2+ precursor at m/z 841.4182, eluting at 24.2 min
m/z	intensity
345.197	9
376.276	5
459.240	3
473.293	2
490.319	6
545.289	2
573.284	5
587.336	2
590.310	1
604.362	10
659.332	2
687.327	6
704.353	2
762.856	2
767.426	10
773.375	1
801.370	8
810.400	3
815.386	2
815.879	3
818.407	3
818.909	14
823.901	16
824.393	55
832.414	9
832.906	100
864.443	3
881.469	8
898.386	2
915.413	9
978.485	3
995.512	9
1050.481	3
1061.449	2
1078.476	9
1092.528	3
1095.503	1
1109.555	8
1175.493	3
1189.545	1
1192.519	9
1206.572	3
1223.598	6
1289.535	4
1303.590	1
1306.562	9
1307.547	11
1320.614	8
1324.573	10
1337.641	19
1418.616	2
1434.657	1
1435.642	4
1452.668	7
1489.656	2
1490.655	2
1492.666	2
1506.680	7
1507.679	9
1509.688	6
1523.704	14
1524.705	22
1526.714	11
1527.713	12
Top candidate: [TMT6plex]-DNNNNNYNNK[TMT6plex] (confident)
Chemical formula: C63[13C]8H110N20[15N]2O25
Precursor error: -0.2 ppm
Explained intensity: 57%
Bonds covered: 9 of 9
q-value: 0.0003
Protein: FHA domain protein, putative (PF3D7_0909700, Q8I355)
Observed mass: 1680.822 Da
Stretches of unproven order: none
Peak annotations:
345.197	9	b1
376.276	5	y1
459.240	3	b2
473.293	2	y2-NH3
490.319	6	y2
545.289	2	a3
573.284	5	b3
587.336	2	y3-NH3
590.310	1	?
604.362	10	y3
659.332	2	a4
687.327	6	b4
704.353	2	?
762.856	2	?
767.426	10	y4
773.375	1	a5
801.370	8	b5
810.400	3	?
815.386	2	?
815.879	3	?
818.407	3	?
818.909	14	?
823.901	16	?
824.393	55	?
832.414	9	p-H2O++
832.906	100	p-NH3++
864.443	3	y5-NH3
881.469	8	y5
898.386	2	b6-NH3
915.413	9	b6
978.485	3	y6-NH3
995.512	9	y6
1050.481	3	a7
1061.449	2	b7-NH3
1078.476	9	b7
1092.528	3	y7-NH3
1095.503	1	?
1109.555	8	y7
1175.493	3	b8-NH3
1189.545	1	?
1192.519	9	b8
1206.572	3	y8-NH3
1223.598	6	y8
1289.535	4	b9-NH3
1303.590	1	?
1306.562	9	b9
1307.547	11	?
1320.614	8	y9-NH3
1324.573	10	?
1337.641	19	y9
1418.616	2	?
1434.657	1	?
1435.642	4	?
1452.668	7	?
1489.656	2	?
1490.655	2	?
1492.666	2	?
1506.680	7	?
1507.679	9	?
1509.688	6	?
1523.704	14	?
1524.705	22	?
1526.714	11	?
1527.713	12	?

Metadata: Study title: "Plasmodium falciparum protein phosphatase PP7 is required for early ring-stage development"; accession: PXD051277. Organism: Plasmodium falciparum 3D7. Sample details: strain: 3D7 DiCre PP7-HA:loxP; material: schizonts (saponin-lysed parasite pellet); medium: RPMI 1640 with Albumax II in human erythrocytes; extract: SMOAC phosphopeptide enrichment, basic reversed-phase fractionation; tmt channels: vehicle (DMSO) vs rapamycin-induced PP7 disruption, 5 each; fraction: fraction 4. The sample was digested using trypsin. The fragmentation method was CID, and the measurements were made on Orbitrap Eclipse.